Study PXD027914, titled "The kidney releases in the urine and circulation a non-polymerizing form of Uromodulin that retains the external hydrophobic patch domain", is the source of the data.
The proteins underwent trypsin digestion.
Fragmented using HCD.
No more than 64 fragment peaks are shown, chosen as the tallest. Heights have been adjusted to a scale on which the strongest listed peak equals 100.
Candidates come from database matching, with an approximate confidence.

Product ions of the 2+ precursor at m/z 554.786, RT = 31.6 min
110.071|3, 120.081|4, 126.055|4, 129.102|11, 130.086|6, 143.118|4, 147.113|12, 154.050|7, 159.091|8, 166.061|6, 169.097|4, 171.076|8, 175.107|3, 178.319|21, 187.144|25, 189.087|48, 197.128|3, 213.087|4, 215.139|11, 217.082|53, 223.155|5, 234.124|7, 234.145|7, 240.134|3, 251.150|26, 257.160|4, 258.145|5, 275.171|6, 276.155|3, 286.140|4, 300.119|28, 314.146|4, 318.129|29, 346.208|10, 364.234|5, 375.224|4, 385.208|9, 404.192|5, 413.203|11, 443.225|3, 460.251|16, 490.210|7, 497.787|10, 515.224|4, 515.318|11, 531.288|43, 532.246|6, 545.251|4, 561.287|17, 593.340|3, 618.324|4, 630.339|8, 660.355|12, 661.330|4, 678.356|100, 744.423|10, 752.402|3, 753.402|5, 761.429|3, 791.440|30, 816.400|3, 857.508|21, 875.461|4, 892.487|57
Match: SETLFANAQK
Match confidence: 99%
PTMs: none; Theoretical neutral mass: 1107.5560 Da; Explained intensity: 66%
Fragment annotation:
- y1, 147.113
- y2, 275.171
- y3, 346.208
- y4, 460.251
- y5, 531.288
- y6, 678.356
- y7, 791.440
- y8, 892.487
- b2, 217.082
- b3, 318.129
- y1-H2O, 129.102
- y1-NH3, 130.086
- y2-H2O, 257.160
- y2-NH3, 258.145
- y4-NH3, 443.225
- y6-NH3, 661.330
- y8-NH3, 875.461
- b3-H2O, 300.119
- b4-H2O, 413.203
- a2, 189.087
- internal TL-CO, 187.144
- internal TL-H2O, 197.128
- internal TL, 215.139
- internal NAQ, 314.146
- internal FANA, 404.192
- F immonium, 120.081